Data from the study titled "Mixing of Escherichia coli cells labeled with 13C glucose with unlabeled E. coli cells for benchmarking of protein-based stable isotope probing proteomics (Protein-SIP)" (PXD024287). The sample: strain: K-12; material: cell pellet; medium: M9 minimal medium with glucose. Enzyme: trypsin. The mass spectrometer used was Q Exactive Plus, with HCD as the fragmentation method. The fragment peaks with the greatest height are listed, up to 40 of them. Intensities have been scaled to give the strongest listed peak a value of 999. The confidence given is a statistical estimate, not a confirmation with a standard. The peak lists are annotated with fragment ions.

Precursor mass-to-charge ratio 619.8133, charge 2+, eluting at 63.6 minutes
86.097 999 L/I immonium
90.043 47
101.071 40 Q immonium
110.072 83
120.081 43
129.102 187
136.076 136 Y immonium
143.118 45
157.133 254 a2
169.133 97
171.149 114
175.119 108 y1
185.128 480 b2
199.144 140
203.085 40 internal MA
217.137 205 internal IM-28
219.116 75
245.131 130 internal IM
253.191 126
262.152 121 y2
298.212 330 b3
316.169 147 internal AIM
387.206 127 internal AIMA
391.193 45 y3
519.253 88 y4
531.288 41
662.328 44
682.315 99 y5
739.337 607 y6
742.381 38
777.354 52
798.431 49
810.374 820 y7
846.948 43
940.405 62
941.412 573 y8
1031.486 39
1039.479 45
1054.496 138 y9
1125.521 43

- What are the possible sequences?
  LAIMAGYQESR
Conf.: near certain, 99%

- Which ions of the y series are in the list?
  y1, y2, y3, y4, y5, y6, y7, y8 and y9.

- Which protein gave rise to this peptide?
  Outer membrane protease OmpP (ompP, P34210), residues 148 to 158.

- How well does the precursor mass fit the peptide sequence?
  Calculation gives m/z 619.8135, hence an error of -0.4 ppm.

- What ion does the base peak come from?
  The peak at m/z 86.097 comes from L/I immonium, that is, the immonium ion of leucine or isoleucine.